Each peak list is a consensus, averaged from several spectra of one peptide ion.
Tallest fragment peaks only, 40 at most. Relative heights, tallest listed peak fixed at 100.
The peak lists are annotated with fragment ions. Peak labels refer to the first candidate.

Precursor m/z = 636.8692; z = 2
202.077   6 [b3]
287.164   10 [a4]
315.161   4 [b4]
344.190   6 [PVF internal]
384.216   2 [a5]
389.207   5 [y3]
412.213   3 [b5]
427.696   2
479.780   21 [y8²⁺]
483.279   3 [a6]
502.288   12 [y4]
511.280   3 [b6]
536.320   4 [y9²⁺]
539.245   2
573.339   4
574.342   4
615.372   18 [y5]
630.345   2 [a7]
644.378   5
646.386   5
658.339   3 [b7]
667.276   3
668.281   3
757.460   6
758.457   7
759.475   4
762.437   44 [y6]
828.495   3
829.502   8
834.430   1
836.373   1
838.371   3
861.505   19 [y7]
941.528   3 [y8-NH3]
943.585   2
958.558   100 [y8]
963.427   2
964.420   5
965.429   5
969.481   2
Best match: SGGLPVFLLVDR
ID confidence: 0.99
Formula: C59H97N15O16; Calculated mass: 1271.7238 Da; Explained intensity: 78%; Bonds covered: 7 of 11

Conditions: The specimen is from Zea mays. Fragmentation type: CID.